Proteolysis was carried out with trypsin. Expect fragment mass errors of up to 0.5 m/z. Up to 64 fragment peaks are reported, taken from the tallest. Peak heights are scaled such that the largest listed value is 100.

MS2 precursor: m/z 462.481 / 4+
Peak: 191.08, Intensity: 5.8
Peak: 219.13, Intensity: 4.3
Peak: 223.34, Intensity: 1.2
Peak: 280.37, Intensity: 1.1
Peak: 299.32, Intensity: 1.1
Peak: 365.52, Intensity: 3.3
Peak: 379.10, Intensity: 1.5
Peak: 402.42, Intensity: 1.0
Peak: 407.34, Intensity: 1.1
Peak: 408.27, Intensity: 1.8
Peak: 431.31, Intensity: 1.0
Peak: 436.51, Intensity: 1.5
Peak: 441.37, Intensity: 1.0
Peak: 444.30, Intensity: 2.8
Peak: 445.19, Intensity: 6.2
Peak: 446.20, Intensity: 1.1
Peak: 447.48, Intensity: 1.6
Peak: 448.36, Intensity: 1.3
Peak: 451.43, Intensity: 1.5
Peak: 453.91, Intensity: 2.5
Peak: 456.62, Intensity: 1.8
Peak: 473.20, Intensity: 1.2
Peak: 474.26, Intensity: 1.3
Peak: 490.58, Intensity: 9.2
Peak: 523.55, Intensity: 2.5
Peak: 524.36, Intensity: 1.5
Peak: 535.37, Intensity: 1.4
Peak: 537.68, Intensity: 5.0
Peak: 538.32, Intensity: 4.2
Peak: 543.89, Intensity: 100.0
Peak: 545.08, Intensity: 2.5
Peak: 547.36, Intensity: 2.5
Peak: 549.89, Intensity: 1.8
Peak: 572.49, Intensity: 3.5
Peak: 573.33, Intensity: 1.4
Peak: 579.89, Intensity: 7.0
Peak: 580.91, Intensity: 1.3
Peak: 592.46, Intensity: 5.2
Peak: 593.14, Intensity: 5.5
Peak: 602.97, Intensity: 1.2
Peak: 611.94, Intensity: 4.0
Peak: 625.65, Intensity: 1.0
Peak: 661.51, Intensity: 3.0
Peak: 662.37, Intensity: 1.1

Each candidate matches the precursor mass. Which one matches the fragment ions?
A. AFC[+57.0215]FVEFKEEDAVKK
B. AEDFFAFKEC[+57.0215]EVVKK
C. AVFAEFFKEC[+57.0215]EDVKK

Answer: A
Matched b and y fragment ions: 17 for A, 4 for B and 4 for C.

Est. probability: 0.99
Peak assignments: 191.08 [a2+]; 219.13 [b2+]; 445.19 [y4+]; 446.20 [y4+ iso1]; 490.58 [y12+++]; 543.89 [y13+++]; 547.36 [y9++]; 579.89 [b9++]; 611.94 [y10++]; 661.51 [y11++]